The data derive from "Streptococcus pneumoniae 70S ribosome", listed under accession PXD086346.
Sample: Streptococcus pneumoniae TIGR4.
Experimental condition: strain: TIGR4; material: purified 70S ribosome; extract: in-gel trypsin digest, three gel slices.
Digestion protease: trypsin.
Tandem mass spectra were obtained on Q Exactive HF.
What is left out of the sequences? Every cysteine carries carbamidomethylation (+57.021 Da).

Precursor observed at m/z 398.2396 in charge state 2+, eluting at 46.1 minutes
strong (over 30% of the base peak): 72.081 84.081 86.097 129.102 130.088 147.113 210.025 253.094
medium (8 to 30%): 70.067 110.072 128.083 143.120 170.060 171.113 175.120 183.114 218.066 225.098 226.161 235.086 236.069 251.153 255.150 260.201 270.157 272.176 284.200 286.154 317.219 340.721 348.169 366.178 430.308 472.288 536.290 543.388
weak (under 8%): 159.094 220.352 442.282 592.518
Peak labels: b2 (253.094), immonium K-NH3 (84.081), y1-NH3 (130.088), y1-H2O (129.102), y1 (147.113), immonium L/I (86.097), immonium H (110.072), b3 (366.178), a2 (225.098), internal-LG-CO (143.120), internal-LLG (284.200), y3 (317.219), y5 (543.388), y4 (430.308), internal-LG (171.113), y6++ (340.721), b2-H2O (235.086), y2 (260.201), b5 (536.290), b3-H2O (348.169), internal-HL (251.153)
Sequence: DHLLGLK (confident)
Modified residues: none
Molecular formula: C36H62N10O10
Monoisotopic mass: 794.4650 Da
Error: -0.5 ppm
Matched intensity: 69%
Bonds covered: 6 of 6
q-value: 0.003
Protein match: DNA-directed RNA polymerase subunit beta' (rpoC, Q97NQ8)
Residues: 1158-1164
Organism: Streptococcus pneumoniae
Measured neutral mass: 794.465 Da
Residues whose order the peaks leave open: none